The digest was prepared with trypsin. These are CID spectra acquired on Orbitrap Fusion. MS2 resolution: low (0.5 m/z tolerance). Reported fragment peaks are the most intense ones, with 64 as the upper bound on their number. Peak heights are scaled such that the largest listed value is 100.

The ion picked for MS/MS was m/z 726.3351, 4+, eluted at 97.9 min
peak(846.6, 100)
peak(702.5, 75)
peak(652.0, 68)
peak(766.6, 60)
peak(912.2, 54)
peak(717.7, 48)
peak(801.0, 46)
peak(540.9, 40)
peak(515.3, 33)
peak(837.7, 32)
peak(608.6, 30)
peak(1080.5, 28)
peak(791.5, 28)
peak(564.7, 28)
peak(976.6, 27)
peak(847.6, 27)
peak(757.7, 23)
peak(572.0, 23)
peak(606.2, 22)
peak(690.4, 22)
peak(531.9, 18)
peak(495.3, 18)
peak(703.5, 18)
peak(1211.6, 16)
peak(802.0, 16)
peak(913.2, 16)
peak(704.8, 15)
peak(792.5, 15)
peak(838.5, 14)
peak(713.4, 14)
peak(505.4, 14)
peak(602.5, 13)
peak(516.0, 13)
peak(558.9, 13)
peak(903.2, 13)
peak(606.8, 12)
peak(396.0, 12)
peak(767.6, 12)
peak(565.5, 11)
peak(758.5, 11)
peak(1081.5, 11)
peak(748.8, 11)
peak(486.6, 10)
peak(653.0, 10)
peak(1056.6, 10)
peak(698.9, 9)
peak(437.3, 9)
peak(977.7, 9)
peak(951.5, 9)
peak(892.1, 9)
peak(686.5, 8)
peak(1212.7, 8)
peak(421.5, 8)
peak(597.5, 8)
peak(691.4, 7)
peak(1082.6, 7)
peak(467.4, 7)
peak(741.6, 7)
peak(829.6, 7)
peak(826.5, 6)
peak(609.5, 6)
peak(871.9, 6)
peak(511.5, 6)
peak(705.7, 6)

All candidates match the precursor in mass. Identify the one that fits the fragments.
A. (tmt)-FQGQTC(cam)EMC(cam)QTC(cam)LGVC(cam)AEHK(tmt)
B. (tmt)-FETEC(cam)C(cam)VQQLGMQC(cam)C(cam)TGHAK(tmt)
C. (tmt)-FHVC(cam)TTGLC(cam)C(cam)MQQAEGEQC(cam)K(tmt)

A, i.e. (tmt)-FQGQTC(cam)EMC(cam)QTC(cam)LGVC(cam)AEHK(tmt). How many b and y ions match? 22 for A, 4 for B and 2 for C.

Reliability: very high, 99%
Assignments:
- y5^2+, 437.3
- y2-18, 495.3
- b2, 505.4
- y11^3+, 511.5
- y7^2+, 515.3
- b7^2+, 540.9
- y8^2+, 572.0
- y13^3+, 608.6
- y9^2+, 652.0
- b4, 690.4
- b4 13C, 691.4
- y10^2+, 702.5
- y4, 713.4
- b10-18^2+, 741.6
- y11^2+, 766.6
- b5, 791.5
- b5 13C, 792.5
- b11^2+, 801.0
- y12^2+, 846.6
- b12-18^2+, 871.9
- y13^2+, 912.2
- b6, 951.5
- y14^2+, 976.6
- y15^2+, 1056.6
- b7, 1080.5
- b7 13C, 1081.5
- b8, 1211.6
- b8 13C, 1212.7